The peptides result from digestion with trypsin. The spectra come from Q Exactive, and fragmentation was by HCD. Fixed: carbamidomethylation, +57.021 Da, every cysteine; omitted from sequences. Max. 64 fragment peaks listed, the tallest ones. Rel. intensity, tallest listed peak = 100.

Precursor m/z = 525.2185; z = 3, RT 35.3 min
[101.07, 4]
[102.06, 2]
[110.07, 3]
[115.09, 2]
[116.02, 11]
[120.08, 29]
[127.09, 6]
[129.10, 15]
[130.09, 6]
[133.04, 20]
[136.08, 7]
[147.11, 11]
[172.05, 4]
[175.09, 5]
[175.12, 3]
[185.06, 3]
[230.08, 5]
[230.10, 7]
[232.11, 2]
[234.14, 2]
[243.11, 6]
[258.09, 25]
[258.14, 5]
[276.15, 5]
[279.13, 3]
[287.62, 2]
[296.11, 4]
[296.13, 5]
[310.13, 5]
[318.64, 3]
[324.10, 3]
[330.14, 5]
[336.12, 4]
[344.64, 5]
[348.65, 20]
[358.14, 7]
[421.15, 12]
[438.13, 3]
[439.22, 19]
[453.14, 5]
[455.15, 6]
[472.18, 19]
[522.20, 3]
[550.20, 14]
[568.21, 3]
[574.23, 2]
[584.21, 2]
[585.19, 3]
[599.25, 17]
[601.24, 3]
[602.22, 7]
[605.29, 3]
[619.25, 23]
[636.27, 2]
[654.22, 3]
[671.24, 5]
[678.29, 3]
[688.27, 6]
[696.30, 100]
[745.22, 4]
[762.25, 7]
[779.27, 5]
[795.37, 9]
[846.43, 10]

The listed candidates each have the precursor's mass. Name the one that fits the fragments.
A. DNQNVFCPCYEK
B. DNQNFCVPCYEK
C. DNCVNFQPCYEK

Answer: B
b and y ions matched to peaks: 9 for A, 12 for B and 7 for C.

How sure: 99%
Peaks accounted for: 101.07 is Q immonium, 102.06 is E immonium, 120.08 is F immonium, 129.10 is y1-H2O, 130.09 is y1-NH3, 133.04 is C(cam) immonium, 136.08 is Y immonium, 147.11 is y1, 230.08 is b2, 230.10 is PC-CO internal, 243.11 is NQ internal, 258.09 is PC internal, 258.14 is y2-H2O, 276.15 is y2, 296.11 is CY-CO internal, 324.10 is CY internal, 330.14 is a3, 348.65 is y5^2, 358.14 is b3, 421.15 is PCY internal, 439.22 is y3, 453.14 is CYE internal, 455.15 is b4-NH3, 472.18 is b4, 550.20 is PCYE internal, 599.25 is y4, 601.24 is b5-H2O, 602.22 is b5-NH3, 619.25 is b5, 678.29 is y5-H2O, 696.30 is y5, 762.25 is b6-NH3, 779.27 is b6, 795.37 is y6